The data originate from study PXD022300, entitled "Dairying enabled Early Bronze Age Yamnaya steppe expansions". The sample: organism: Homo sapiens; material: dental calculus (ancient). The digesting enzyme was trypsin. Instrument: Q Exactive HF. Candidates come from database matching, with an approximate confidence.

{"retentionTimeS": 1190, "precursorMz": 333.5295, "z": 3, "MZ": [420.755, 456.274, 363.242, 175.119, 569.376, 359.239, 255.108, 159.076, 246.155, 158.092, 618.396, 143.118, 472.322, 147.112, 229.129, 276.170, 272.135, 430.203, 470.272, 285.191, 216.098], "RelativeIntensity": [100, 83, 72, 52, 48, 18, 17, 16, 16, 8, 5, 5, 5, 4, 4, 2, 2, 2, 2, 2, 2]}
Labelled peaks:
m/z 175.12: y1+
m/z 246.16: y2+
m/z 359.24: y3+
m/z 472.32: y4+
m/z 569.38: y5+
m/z 285.19: y5++
m/z 363.24: y6++
m/z 420.76: y7++
m/z 456.27: y8++
m/z 159.08: b2+
m/z 430.20: b4+
m/z 158.09: y1-NH3+
m/z 229.13: y2-NH3+
m/z 272.14: int DR
Suggested sequence: SADRPLIAR (99%)
PTMs: none
Molecular formula: C42H75N15O13
Mass error: -0.2 ppm
Explained intensity: 92%
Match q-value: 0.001